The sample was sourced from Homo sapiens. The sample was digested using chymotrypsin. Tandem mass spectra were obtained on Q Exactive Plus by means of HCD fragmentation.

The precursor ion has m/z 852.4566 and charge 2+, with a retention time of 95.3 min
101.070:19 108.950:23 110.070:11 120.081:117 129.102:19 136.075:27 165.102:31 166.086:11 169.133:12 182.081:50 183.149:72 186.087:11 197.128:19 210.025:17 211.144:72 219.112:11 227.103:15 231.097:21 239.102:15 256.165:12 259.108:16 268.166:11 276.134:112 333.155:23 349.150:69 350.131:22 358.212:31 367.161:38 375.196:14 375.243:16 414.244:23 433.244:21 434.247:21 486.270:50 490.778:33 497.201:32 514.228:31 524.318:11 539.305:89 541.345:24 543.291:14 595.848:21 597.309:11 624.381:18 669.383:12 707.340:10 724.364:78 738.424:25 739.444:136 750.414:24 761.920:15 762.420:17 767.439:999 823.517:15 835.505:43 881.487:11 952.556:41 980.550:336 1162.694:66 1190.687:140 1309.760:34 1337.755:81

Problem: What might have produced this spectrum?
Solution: VGTRPINLEPIFQGY
How sure: 99%
Runners-up: none

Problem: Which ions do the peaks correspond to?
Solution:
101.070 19 imm. Q
108.950 23 unassigned
110.070 11 unassigned
120.081 117 imm. F
129.102 19 a2
136.075 27 imm. Y
165.102 31 unassigned
166.086 11 unassigned
169.133 12 unassigned
182.081 50 y1
183.149 72 unassigned
186.087 11 unassigned
197.128 19 unassigned
210.025 17 unassigned
211.144 72 unassigned
219.112 11 unassigned
227.103 15 unassigned
231.097 21 unassigned
239.102 15 y2
256.165 12 unassigned
259.108 16 unassigned
268.166 11 unassigned
276.134 112 unassigned
333.155 23 internal FQG
349.150 69 y3-H2O
350.131 22 y3-NH3
358.212 31 internal PIF
367.161 38 y3
375.196 14 unassigned
375.243 16 unassigned
414.244 23 b4
433.244 21 unassigned
434.247 21 unassigned
486.270 50 internal PIFQ
490.778 33 b9 2+
497.201 32 y4-NH3
514.228 31 y4
524.318 11 unassigned
539.305 89 b10 2+
541.345 24 unassigned
543.291 14 internal PIFQG
595.848 21 b11 2+
597.309 11 unassigned
624.381 18 b6
669.383 12 b12 2+
707.340 10 y6-NH3
724.364 78 y6
738.424 25 b7
739.444 136 unassigned
750.414 24 unassigned
761.920 15 b14 2+
762.420 17 b14 2+ 13C
767.439 999 unassigned
823.517 15 unassigned
835.505 43 unassigned
881.487 11 unassigned
952.556 41 a9
980.550 336 b9
1162.694 66 a11
1190.687 140 b11
1309.760 34 a12
1337.755 81 b12